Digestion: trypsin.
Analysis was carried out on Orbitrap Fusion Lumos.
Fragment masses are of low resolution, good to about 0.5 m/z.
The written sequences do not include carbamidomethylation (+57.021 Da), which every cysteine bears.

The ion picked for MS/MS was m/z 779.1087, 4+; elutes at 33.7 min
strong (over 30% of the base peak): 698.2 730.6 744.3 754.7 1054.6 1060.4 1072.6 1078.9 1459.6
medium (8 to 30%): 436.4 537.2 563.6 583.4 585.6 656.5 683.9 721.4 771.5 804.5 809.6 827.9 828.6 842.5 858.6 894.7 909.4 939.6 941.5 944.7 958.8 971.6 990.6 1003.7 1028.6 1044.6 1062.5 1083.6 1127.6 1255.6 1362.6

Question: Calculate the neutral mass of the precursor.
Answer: 3112.406 Da, i.e. (m/z − 1.00728) × 4.

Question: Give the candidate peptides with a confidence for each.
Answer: GRGESAYHLTPPQIFPGGGEGYADHWQGE
Assignment confidence: firm

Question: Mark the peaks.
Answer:
656.5 y5
771.5 y6
842.5 y7
1062.5 y9
1362.6 y13
1459.6 y14
730.6 y14^2+
721.4 b7
858.6 b8
971.6 b9
1072.6 b10
537.2 b10^2+
585.6 b11^2+
698.2 b13^2+
754.7 b14^2+
827.9 b15^2+
1054.6 b10-H2O
1127.6 b22-H2O^2+
1044.6 a10

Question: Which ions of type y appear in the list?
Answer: y5, y6, y7, y9, y13 and y14.